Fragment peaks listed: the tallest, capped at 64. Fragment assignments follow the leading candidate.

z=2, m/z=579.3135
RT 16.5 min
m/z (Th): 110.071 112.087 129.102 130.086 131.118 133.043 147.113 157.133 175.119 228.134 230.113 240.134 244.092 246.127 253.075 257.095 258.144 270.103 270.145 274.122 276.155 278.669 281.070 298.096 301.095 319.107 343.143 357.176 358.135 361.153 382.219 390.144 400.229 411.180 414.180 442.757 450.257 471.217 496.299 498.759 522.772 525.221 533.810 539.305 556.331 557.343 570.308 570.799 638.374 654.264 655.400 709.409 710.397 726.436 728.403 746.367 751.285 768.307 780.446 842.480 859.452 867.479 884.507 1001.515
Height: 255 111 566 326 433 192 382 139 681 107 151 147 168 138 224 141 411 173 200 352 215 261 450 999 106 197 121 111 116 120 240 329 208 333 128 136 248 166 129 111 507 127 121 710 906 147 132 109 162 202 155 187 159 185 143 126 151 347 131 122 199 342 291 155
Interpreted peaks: 175.119 y1, 556.331 y5, 278.669 y5^2+, 655.400 y6, 726.436 y7, 884.507 y9, 442.757 y9^2+, 522.772 y10^2+, 274.122 b2, 361.153 b3, 539.305 y5-17, 638.374 y6-17, 709.409 y7-17, 780.446 y8-17, 867.479 y9-17, 343.143 b3-18, 414.180 b4-18, 246.127 a2, 570.308 parent-18^2+, 570.799 parent-17^2+, 230.113 internal SAA, 301.095 internal C[Carbamidomethyl]SA-18, 319.107 internal C[Carbamidomethyl]SA, 382.219 internal PAGR, 390.144 internal C[Carbamidomethyl]SAA, 112.087 imm(R-17), 133.043 imm(C(cam))
Call: LC[Carbamidomethyl]SAAVPAGRR
Certainty: 99%
Modifications: carbamidomethylation on C2; Monoisotopic mass: 1156.6135 Da; Precursor mass error: -0.9 ppm; Bonds covered: 7 of 10; Order not shown by the fragments: P7-R10

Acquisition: Recorded for this sample: run type: standard. MS2 fragmentation method: HCD. The peptides are synthetic standards.